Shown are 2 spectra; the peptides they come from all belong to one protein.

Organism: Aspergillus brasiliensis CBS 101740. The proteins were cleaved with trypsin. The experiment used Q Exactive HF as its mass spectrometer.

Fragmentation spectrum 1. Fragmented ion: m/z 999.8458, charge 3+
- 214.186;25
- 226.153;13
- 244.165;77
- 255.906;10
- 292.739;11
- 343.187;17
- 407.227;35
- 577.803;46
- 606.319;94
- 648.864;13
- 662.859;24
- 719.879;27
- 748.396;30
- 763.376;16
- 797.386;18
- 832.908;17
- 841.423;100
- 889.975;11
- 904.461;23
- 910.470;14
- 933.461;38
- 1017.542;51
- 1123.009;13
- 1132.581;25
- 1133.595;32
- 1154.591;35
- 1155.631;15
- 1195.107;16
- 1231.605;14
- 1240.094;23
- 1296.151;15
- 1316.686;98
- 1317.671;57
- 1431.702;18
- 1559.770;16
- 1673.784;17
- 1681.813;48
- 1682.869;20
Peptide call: WRYPSLTIHGINGADPSPNQTTAIYPK
Conf.: 0.99
Peak identities: y2-H2O = 226.153 | y2 = 244.165 | b2 = 343.187 | y3 = 407.227 | b9++ = 577.803 | b10++ = 606.319 | b11++ = 662.859 | b12++ = 719.879 | b13++ = 748.396 | b15-NH3++ = 832.908 | b15++ = 841.423 | b7 = 904.461 | b17++ = 933.461 | b8 = 1017.542 | y10 = 1132.581 | b9 = 1154.591 | b22-H2O++ = 1195.107 | b24++ = 1296.151 | y12 = 1316.686 | y13 = 1431.702 | y15 = 1559.770 | y16 = 1673.784 | b15 = 1681.813

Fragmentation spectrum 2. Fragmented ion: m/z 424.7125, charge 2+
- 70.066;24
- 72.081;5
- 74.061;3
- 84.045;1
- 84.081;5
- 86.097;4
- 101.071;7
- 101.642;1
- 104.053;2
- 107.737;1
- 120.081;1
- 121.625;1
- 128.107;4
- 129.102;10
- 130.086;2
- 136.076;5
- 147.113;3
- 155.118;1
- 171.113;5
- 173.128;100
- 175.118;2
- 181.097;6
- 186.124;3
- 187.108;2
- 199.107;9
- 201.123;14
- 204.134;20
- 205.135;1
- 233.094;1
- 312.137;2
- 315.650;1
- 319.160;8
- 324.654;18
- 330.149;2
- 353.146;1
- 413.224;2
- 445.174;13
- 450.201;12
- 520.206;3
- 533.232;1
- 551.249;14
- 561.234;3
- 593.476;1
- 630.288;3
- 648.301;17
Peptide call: TVPTMDGK
Conf.: 0.99
Peak identities: imm P = 70.066 | imm V = 72.081 | a1 = 74.061 | imm K-NH3 = 84.081 | imm M = 104.053 | y1-H2O = 129.102 | y1-NH3 = 130.086 | y1 = 147.113 | int. PT-CO = 171.113 | a2 = 173.128 | int. PT-H2O = 181.097 | y2-H2O = 186.124 | y2-NH3 = 187.108 | int. PT = 199.107 | b2 = 201.123 | y2 = 204.134 | y2 13C = 205.135 | int. TM = 233.094 | int. PTM-H2O = 312.137 | y6-H2O++ = 315.650 | y3 = 319.160 | y6++ = 324.654 | int. PTM = 330.149 | int. PTMD = 445.174 | y4 = 450.201 | y5 = 551.249 | y6-H2O = 630.288 | y6 = 648.301

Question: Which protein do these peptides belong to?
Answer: Peptidase M20 dimerisation domain-containing protein (ASPBRDRAFT_164186, A0A1L9U3D3).

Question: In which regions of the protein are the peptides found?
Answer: WRYPSLTIHGINGADPSPNQTTAIYPK (276-302), TVPTMDGK (311-318).

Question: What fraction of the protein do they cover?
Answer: Covered: 35 of 443 residues = 8%.